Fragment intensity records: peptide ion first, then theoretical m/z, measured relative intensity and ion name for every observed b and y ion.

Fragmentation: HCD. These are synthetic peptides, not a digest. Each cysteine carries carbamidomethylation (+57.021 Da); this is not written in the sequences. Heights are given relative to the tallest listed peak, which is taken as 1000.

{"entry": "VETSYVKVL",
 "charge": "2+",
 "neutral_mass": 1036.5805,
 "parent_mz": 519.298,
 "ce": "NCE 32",
 "ions": [[132.102, 175, "y1"], [229.118, 1000, "b2"], [231.170, 116, "y2"], [311.202, 13, "y5(2+)"], [330.166, 98, "b3"], [354.718, 10, "y6(2+)"], [359.265, 530, "y3"], [405.242, 11, "y7(2+)"], [458.334, 214, "y4"], [580.261, 87, "b5"], [621.397, 131, "y5"], [708.429, 135, "y6"], [807.425, 131, "b7"], [809.477, 366, "y7"], [906.493, 41, "b8"], [938.519, 133, "y8"]]}

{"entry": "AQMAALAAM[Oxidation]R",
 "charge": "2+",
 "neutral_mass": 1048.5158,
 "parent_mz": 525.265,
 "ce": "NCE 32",
 "ions": [[175.119, 49, "y1"], [200.103, 1000, "b2"], [289.160, 8, "y5(2+)"], [322.154, 20, "y2"], [324.679, 7, "y6(2+)"], [331.143, 206, "b3"], [393.191, 94, "y3"], [402.181, 66, "b4"], [425.717, 5, "y8(2+)"], [464.229, 280, "y4"], [473.218, 36, "b5"], [577.313, 262, "y5"], [586.302, 13, "b6"], [648.350, 388, "y6"], [719.387, 462, "y7"], [850.427, 631, "y8"]]}

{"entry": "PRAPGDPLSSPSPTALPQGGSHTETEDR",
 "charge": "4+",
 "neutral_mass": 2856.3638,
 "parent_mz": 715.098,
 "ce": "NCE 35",
 "ions": [[175.119, 149, "y1"], [254.161, 58, "b2"], [290.146, 104, "y2"], [297.653, 110, "b6(2+)"], [325.198, 32, "b3"], [346.180, 145, "b7(2+)"], [402.722, 70, "b8(2+)"], [419.188, 19, "y3"], [438.529, 19, "y12(3+)"], [444.196, 28, "y7(2+)"], [446.238, 54, "b9(2+)"], [479.272, 67, "b5"], [489.754, 16, "b10(2+)"], [516.223, 16, "y9(2+)"], [520.236, 66, "y4"], [544.734, 73, "y10(2+)"], [565.936, 202, "y16(3+)"], [581.796, 25, "b12(2+)"], [594.299, 1000, "b6"], [608.763, 39, "y11(2+)"], [627.298, 27, "y18(3+)"], [630.323, 17, "b13(2+)"], [649.279, 72, "y5"], [656.308, 14, "y19(3+)"], [657.289, 889, "y12(2+)"], [680.846, 19, "b14(2+)"], [691.352, 173, "b7"], [713.831, 130, "y13(2+)"], [716.365, 55, "b15(2+)"], [749.350, 57, "y14(2+)"], [750.326, 124, "y6"], [799.874, 60, "y15(2+)"], [804.436, 124, "b8"], [848.400, 174, "y16(2+)"], [887.385, 43, "y7"], [891.468, 55, "b9"], [891.916, 34, "y17(2+)"], [940.443, 52, "y18(2+)"], [974.417, 29, "y8"], [978.500, 114, "b10"], [1031.439, 36, "y9"], [1088.460, 136, "y10"], [1162.585, 27, "b12"], [1216.519, 46, "y11"], [1313.572, 577, "y12"], [1426.656, 39, "y13"]]}

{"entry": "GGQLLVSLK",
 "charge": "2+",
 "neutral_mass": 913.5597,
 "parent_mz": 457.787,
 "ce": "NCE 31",
 "ions": [[115.050, 413, "b2"], [147.113, 331, "y1"], [243.109, 697, "b3"], [260.197, 221, "y2"], [280.194, 34, "y5(2+)"], [347.229, 873, "y3"], [356.193, 160, "b4"], [446.297, 702, "y4"], [469.277, 51, "b5"], [559.381, 1000, "y5"], [568.345, 8, "b6"], [672.465, 947, "y6"], [800.524, 53, "y7"]]}

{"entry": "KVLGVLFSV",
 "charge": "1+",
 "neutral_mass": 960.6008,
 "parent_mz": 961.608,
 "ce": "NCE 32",
 "ions": [[205.118, 63, "y2"], [341.255, 377, "b3"], [352.187, 100, "y3"], [398.276, 125, "b4"], [465.271, 80, "y4"], [497.345, 1000, "b5"], [610.429, 935, "b6"], [734.445, 136, "y7"], [757.497, 756, "b7"], [844.529, 370, "b8"]]}